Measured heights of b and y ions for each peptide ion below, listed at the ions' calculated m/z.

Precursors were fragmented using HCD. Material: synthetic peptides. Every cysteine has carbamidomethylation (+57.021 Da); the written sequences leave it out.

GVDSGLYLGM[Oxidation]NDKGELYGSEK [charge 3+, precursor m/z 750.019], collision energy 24
147.113 2 y1
157.097 46 b2
272.124 27 b3
276.155 2 y2
359.156 12 b4
363.187 1 y3
416.178 8 b5
420.209 6 y4
505.761 1 y9^2
529.262 15 b6
583.272 5 y5
620.296 3 y11^2
692.325 12 b7
693.814 5 y12^2
696.356 4 y6
722.325 60 y13^2
776.851 1 b15^2
778.867 49 y14^2
805.409 4 b8
825.399 1 y7
860.398 100 y15^2
862.430 1 b9
882.420 5 y8
916.940 26 y16^2
945.451 48 y17^2
988.967 39 y18^2
1010.515 3 y9
1046.481 91 y19^2
1239.585 1 y11
1443.642 2 y13

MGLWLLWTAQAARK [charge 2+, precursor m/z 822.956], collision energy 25
147.113 12 y1
302.153 18 b3
303.214 9 y2
445.288 17 y4
488.233 17 b4
579.343 16 y10^2
601.317 44 b5
644.384 17 y6
672.383 31 y11^2
714.401 31 b6
728.925 12 y12^2
745.432 58 y7
757.436 15 y13^2
900.480 17 b7
931.511 100 y8
1044.595 90 y9
1157.679 40 y10
1342.698 9 b12
1343.758 12 y11

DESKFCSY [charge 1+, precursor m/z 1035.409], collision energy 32
245.077 58 b2
332.109 26 b3
429.144 17 y3
460.204 27 b4
607.272 100 b5
704.307 26 y5
767.303 24 b6
791.339 22 y6
854.335 7 b7
920.382 6 y7

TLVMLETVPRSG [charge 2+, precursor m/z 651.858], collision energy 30
215.139 99 b2
314.207 57 b3
416.225 64 y4
515.294 18 y5
614.342 16 b11^2
616.341 57 y6
745.384 100 y7
858.468 72 y8
989.508 80 y9
1088.577 56 y10

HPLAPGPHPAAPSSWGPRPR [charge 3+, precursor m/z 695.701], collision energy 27
175.119 2 y1
235.119 56 b2
272.172 4 y2
348.203 6 b3
384.717 1 y6^2
404.217 4 b8^2
419.240 20 b4
428.233 1 y7^2
452.743 1 b9^2
488.262 3 b10^2
516.293 1 b5
520.275 5 y9^2
523.780 5 b11^2
555.794 1 y10^2
573.314 2 b6
582.347 2 y5
591.312 1 y11^2
639.839 22 y12^2
670.367 3 b7
708.368 1 y13^2
756.895 6 y14^2
785.405 7 y15^2
807.426 3 b8
833.932 100 y16^2
869.450 48 y17^2
907.466 1 b18^2
925.992 65 y18^2
955.992 1 b19^2
974.519 57 y19^2
975.516 11 b10
1039.543 6 y9
1110.580 1 y10
1181.617 1 y11
1278.670 2 y12

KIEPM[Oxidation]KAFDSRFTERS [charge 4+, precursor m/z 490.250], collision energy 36
106.050 9 y1
242.186 2 b2
262.151 3 y2
371.229 7 b3
391.194 1 y3
398.209 13 y6^2
407.728 1 b7^2
441.725 100 y7^2
448.562 2 y11^3
468.282 3 b4
481.262 1 b8^2
492.241 3 y4
497.573 1 y12^3
499.239 6 y8^2
529.924 21 y13^3
538.776 3 b9^2
566.284 1 b14^3
572.773 28 y9^2
608.291 43 y10^2
610.633 3 y15^3
615.317 3 b5
639.310 4 y5
672.339 15 y11^2
743.412 1 b6
745.856 2 y12^2
794.383 6 y13^2

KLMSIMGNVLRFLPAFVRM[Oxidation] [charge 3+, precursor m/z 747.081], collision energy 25
166.053 100 y1
242.186 21 b2
368.694 8 y6^2
373.227 10 b3
460.259 6 b4
573.343 18 b5
622.354 6 b11^2
704.383 15 b6
736.381 59 y6
752.431 86 b13^2
768.429 25 y13^2
833.950 32 y14^2
890.492 16 y15^2
934.008 43 y16^2
996.534 13 y8
999.528 90 y17^2
1037.594 9 b18^2
1056.070 61 y18^2

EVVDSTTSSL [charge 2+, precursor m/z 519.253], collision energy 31
132.102 87 y1
219.134 100 y2
229.118 35 b2
306.166 13 y3
328.187 7 b3
407.214 3 y4
443.214 13 b4
530.246 11 b5
631.293 5 b6
732.341 4 b7

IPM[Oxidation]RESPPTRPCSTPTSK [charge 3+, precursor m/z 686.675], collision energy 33
147.113 84 y1
234.145 100 y2
335.193 6 y3
432.245 30 y4
439.208 13 y8^2
591.308 10 b10^2
616.309 9 y11^2
664.835 22 y12^2
708.351 19 y13^2
730.355 8 b6
763.366 9 b13^2
772.872 36 y14^2
813.890 53 b14^2
877.408 22 y8
912.940 38 b16^2
924.441 55 y16^2
924.461 55 b8
956.456 25 b17^2

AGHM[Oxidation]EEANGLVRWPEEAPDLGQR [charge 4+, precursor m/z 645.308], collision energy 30
175.119 8 y1
266.125 11 b3
336.126 6 b6^2
343.185 100 y6^2
360.199 25 y3
378.704 14 y7^2
457.177 12 b9^2
473.283 38 y4
542.203 11 b5
556.273 8 y10^2
588.310 41 y5
641.304 9 b12^2
671.245 7 b6
685.363 94 y6
727.363 9 y12^2
734.344 18 b13^2
742.282 15 b7
756.400 14 y7
776.897 37 y13^2
833.439 10 y14^2
861.950 37 y15^2
885.442 10 y8
911.912 43 b16^2
918.971 11 y16^2
947.431 20 b17^2